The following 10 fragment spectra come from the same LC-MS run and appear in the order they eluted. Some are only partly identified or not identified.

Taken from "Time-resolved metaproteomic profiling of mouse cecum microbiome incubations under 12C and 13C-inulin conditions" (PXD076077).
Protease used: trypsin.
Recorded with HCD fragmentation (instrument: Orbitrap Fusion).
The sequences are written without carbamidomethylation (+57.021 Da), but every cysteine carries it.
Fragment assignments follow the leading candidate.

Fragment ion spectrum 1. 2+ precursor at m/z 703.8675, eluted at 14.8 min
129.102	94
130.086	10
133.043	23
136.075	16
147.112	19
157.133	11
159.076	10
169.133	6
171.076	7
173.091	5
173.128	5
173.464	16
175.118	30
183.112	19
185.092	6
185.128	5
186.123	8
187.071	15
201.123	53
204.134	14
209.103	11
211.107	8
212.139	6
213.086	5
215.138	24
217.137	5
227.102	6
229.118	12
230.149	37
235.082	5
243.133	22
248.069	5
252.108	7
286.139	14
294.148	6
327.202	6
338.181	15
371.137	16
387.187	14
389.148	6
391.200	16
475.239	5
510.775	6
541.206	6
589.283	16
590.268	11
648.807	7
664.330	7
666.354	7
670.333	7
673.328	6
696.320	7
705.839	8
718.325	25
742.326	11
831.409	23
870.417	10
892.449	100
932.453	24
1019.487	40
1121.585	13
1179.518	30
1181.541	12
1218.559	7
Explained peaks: 175.118 -> y1+ +R; 338.181 -> y2+ +Y; 666.354 -> y5+ +TIN; 892.449 -> y7+ +PE; 510.775 -> y8++ +K; 1121.585 -> y9+ +T; 187.071 -> b2+ +GE; 286.139 -> b3+ +V; 387.187 -> b4+ +T; 159.076 -> a2+; 327.202 -> TKP internal; 136.075 -> imm Y
Best hit: GEVTKPETINYR
P(correct): 0.95
Modifications: none
Molecular formula: C61H99N17O21
Calculated mass: 1405.7201 Da
Mass error: +0.2 ppm

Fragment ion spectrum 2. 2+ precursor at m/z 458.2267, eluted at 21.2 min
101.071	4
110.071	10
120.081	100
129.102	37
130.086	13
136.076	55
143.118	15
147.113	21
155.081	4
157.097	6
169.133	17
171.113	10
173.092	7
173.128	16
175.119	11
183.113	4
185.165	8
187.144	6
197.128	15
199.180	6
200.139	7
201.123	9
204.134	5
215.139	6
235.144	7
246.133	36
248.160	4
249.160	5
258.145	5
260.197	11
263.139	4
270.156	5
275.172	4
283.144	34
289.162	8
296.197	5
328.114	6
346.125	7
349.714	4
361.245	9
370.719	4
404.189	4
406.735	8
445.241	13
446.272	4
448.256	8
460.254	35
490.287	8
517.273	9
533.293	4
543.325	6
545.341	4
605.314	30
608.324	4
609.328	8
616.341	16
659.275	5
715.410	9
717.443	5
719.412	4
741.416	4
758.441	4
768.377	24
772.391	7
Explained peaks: 147.113 -> y1+ +K; 260.197 -> y2+ +L; 361.245 -> y3+ +T; 490.287 -> y4+ +E; 605.314 -> y5+ +D; 768.377 -> y6+ +Y; 129.102 -> y1-H2O+; 130.086 -> y1-NH3+; 283.144 -> a2+; 328.114 -> DET-H2O internal; 346.125 -> DET internal; 120.081 -> imm F; 136.076 -> imm Y
Best hit: FYDETLK
P(correct): 0.95
Modifications: none
Molecular formula: C43H62N8O14
Calculated mass: 914.4385 Da
Mass error: +0.3 ppm

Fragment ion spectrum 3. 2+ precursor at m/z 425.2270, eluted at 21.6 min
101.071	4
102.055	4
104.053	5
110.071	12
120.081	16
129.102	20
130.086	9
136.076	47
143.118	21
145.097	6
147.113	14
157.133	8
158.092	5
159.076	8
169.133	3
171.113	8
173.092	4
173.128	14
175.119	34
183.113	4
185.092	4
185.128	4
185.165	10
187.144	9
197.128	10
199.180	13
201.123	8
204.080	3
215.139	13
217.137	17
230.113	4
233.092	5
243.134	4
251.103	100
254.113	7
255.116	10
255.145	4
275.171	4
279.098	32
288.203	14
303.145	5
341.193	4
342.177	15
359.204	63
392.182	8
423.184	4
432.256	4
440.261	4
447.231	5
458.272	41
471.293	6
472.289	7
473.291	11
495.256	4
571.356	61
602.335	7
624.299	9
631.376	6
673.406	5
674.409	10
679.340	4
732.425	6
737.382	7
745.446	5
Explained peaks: 175.119 -> y1+ +R; 359.204 -> y3+ +PS; 458.272 -> y4+ +V; 571.356 -> y5+ +L; 279.098 -> b2+ +DY; 392.182 -> b3+ +L; 158.092 -> y1-NH3+; 341.193 -> y3-H2O+; 342.177 -> y3-NH3+; 440.261 -> y4-H2O+; 251.103 -> a2+; 169.133 -> VP-CO internal; 185.092 -> PS internal; 197.128 -> VP internal; 136.076 -> imm Y
Best hit: DYLVPSR
P(correct): 0.40

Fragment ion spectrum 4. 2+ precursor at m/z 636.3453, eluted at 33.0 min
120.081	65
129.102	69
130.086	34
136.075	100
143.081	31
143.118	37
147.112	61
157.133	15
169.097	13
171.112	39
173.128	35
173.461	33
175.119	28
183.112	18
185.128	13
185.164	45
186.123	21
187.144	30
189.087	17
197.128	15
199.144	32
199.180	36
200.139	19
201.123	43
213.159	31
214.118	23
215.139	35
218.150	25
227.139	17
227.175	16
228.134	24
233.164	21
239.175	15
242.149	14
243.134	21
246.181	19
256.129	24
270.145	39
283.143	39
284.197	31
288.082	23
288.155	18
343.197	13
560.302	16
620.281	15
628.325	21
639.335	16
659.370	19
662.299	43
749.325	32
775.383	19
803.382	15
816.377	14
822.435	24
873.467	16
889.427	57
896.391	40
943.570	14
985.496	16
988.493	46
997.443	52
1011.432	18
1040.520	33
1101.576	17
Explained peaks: 147.112 -> y1+ +K; 662.299 -> y6+; 775.383 -> y7+ +I; 889.427 -> y8+ +N; 988.493 -> y9+ +V; 1101.576 -> y10+ +I; 171.112 -> b2+ +VA; 284.197 -> b3+ +I; 129.102 -> y1-H2O+; 130.086 -> y1-NH3+; 143.118 -> a2+; 242.149 -> IGA internal
Best hit: VAIVNIGAEEEK
P(correct): 0.95
Modifications: none
Molecular formula: C55H94N14O20
Calculated mass: 1270.6769 Da
Mass error: -0.7 ppm
Probable second peptide in the scan: SSVTFECDLGR (2+, m/z 635.79): 175.119 -> y1+; 620.281 -> y5+; 749.325 -> y6+; 896.391 -> y7+; 997.443 -> y8+

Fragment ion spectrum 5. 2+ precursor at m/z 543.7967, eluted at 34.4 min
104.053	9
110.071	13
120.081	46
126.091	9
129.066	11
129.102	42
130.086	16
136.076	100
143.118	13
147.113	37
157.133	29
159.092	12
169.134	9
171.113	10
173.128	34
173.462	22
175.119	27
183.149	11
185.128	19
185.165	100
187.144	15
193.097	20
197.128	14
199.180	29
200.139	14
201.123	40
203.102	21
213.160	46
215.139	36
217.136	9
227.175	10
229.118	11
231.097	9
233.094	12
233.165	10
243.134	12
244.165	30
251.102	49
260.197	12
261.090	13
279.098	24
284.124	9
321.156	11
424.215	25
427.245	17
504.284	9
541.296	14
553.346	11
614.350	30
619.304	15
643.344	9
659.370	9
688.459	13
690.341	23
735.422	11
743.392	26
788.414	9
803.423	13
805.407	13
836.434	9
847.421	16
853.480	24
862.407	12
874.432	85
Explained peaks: 147.113 -> y1+ +K; 260.197 -> y2+ +I; 614.350 -> y6+; 743.392 -> y7+ +E; 874.432 -> y8+ +M; 213.160 -> b2+ +LV; 129.102 -> y1-H2O+; 130.086 -> y1-NH3+; 185.165 -> a2+; 284.124 -> APD internal; 104.053 -> imm M
Best hit: LVMEAPDAIK
P(correct): 0.90
Modifications: none
Molecular formula: C48H83N11O15S
Calculated mass: 1085.5791 Da
Mass error: -0.2 ppm

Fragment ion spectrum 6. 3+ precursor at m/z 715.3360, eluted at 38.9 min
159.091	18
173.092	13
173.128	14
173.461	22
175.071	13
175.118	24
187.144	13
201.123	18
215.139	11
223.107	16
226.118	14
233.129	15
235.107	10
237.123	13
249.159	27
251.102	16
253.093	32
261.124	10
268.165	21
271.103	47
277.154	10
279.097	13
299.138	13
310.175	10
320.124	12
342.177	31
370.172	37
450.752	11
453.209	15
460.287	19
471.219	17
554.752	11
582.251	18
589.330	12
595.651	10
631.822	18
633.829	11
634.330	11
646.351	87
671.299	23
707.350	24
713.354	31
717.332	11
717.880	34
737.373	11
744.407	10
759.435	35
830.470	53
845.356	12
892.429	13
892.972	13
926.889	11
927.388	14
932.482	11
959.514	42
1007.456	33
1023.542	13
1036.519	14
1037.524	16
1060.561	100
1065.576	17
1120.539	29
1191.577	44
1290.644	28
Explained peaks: none
Best hit: no peptide assigned

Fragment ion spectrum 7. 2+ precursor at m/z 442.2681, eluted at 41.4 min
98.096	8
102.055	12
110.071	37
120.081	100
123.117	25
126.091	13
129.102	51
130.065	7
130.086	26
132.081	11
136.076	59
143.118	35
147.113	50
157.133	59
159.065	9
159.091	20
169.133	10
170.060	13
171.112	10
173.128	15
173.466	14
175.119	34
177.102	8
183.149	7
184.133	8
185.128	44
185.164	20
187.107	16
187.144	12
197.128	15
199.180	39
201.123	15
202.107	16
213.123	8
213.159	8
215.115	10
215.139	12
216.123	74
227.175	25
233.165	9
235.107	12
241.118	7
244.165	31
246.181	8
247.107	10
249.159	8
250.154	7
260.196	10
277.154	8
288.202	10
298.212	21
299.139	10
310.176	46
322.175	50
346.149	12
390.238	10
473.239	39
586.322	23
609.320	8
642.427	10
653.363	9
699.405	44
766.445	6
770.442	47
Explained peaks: 147.113 -> y1+ +K; 310.176 -> y2+ +Y; 473.239 -> y3+ +Y; 586.322 -> y4+ +L; 699.405 -> y5+ +L; 770.442 -> y6+ +A; 185.128 -> b2+ +IA; 298.212 -> b3+ +L; 129.102 -> y1-H2O+; 130.086 -> y1-NH3+; 157.133 -> a2+; 390.238 -> LLY internal; 136.076 -> imm Y
Best hit: IALLYYK
P(correct): 0.90
Modifications: none
Molecular formula: C45H70N8O10
Calculated mass: 882.5215 Da
Mass error: +0.2 ppm

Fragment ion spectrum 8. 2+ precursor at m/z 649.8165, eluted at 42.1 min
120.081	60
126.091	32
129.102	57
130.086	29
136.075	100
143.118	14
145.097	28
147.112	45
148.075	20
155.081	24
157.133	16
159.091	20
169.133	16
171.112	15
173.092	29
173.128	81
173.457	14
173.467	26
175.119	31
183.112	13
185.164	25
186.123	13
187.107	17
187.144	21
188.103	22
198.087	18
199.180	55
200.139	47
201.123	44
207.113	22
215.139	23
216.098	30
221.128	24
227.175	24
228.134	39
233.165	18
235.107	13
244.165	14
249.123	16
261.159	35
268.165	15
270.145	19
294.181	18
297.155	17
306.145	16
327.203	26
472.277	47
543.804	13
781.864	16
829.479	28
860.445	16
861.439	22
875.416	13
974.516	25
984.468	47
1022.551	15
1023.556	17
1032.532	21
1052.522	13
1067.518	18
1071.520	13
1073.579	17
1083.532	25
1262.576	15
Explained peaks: 147.112 -> y1+ +K; 472.277 -> y4+ +PVE; 984.468 -> y8+; 1083.532 -> y9+ +V; 216.098 -> b2+ +NT; 129.102 -> y1-H2O+; 130.086 -> y1-NH3+; 198.087 -> b2-H2O+; 297.155 -> b3-H2O+; 188.103 -> a2+; 120.081 -> imm F; 136.075 -> imm Y
Best hit: NTVSDYFPVEK
P(correct): 0.80

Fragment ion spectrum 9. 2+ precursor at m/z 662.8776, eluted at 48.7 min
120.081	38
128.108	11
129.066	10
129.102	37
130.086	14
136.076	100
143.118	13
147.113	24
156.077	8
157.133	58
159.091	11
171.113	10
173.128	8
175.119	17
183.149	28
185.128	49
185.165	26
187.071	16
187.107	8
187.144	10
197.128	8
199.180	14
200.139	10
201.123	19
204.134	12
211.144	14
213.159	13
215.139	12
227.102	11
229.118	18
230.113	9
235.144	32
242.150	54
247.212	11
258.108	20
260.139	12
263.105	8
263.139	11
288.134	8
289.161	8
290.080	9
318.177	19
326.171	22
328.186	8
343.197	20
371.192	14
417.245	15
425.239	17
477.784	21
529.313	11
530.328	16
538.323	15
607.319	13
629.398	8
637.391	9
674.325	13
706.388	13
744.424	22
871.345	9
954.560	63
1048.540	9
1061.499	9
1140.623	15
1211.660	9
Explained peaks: 147.113 -> y1+ +K; 204.134 -> y2+ +G; 318.177 -> y3+ +N; 417.245 -> y4+ +V; 530.328 -> y5+ +L; 629.398 -> y6+ +V; 744.424 -> y7+ +D; 954.560 -> y9+ +PI; 477.784 -> y9++; 1140.623 -> y11+ +GE; 1211.660 -> y12+ +A; 185.128 -> b2+ +IA; 242.150 -> b3+ +G; 371.192 -> b4+ +E; 129.102 -> y1-H2O+; 130.086 -> y1-NH3+; 187.107 -> y2-NH3+; 157.133 -> a2+; 343.197 -> a4+; 258.108 -> AGE internal; 326.171 -> PID internal; 328.186 -> IDV internal; 425.239 -> PIDV internal; 538.323 -> PIDVL internal; 637.391 -> PIDVLV internal
Best hit: IAGEPIDVLVNGK
P(correct): 0.99
Modifications: none
Molecular formula: C59H101N15O19
Calculated mass: 1323.7398 Da
Mass error: +0.6 ppm

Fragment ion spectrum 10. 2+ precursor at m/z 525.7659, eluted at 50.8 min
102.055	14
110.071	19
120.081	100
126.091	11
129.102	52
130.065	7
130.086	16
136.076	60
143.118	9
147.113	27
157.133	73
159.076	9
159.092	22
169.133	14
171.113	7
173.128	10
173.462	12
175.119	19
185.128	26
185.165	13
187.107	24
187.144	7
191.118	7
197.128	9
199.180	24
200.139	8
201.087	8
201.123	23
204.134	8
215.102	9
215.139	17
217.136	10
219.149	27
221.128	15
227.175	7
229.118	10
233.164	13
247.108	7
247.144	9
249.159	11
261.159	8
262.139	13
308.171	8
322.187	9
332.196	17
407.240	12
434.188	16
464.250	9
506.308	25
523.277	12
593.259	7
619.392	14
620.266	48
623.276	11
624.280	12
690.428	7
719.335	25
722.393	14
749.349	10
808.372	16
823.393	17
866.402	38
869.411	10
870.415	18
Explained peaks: 147.113 -> y1+ +K; 262.139 -> y2+ +D; 434.188 -> y4+ +GD; 620.266 -> y5+ +W; 719.335 -> y6+ +V; 866.402 -> y7+ +F; 185.128 -> b2+ +AL; 332.196 -> b3+ +F; 129.102 -> y1-H2O+; 130.086 -> y1-NH3+; 157.133 -> a2+; 120.081 -> imm F; 159.092 -> imm W
Best hit: ALFVWGDDK
P(correct): 0.95
Modifications: none
Molecular formula: C50H71N11O14
Calculated mass: 1049.5182 Da
Mass error: -0.9 ppm